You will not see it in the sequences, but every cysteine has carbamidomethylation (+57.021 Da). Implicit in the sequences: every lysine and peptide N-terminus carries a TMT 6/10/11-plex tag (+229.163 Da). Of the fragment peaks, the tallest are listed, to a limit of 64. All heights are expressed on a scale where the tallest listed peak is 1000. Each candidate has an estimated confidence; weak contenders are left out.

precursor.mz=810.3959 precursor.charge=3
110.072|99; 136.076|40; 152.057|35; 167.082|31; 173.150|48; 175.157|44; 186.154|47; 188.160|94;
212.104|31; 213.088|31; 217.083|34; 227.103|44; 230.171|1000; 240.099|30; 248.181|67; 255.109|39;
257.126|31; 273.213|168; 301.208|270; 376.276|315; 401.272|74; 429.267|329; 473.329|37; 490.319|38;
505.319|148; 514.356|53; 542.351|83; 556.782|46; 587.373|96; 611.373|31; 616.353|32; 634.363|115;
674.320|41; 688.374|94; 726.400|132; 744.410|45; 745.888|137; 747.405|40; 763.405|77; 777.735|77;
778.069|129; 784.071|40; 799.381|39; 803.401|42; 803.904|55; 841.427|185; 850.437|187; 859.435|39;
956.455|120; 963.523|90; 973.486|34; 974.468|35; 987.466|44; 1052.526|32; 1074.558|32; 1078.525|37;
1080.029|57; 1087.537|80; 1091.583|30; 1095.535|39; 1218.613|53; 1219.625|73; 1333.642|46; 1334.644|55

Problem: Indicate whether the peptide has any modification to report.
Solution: Yes (phosphorylation on S4).

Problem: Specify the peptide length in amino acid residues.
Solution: Its length is 16 residues.

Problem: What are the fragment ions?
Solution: 376.276 -> y1 +K, 505.319 -> y2 +E, 634.363 -> y3 +E, 763.405 -> y4 +E, 850.437 -> y5 +S, 963.523 -> y6 +L, 1091.583 -> y7 +Q, 688.374 -> y9++ +RQ, 745.888 -> y10++ +D, 803.401 -> y11++ +D, 301.208 -> b1 +A, 429.267 -> b2 +Q, 542.351 -> b3 +I, 616.353 -> y3-H2O, 1074.558 -> y7-NH3, 611.373 -> b4-H3PO4, 726.400 -> b5-H3PO4, 841.427 -> b6-H3PO4, 956.455 -> b7-H3PO4, 556.782 -> b8-H3PO4++, 273.213 -> a1, 401.272 -> a2, 514.356 -> a3, 777.735 -> p-H3PO4+++, 217.083 -> SE internal, 257.126 -> QQ internal, 230.171 -> cleaved tag, 778.069 -> p-H3PO4+++ isotope, 803.904 -> y11++ isotope

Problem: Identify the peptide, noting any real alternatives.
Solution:
- AQIS(+79.97)DDDRQQLSEEEK (99%)

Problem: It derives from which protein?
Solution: RNA polymerase-associated protein LEO1 (Leo1, Q5XJE5), residues 195 to 210.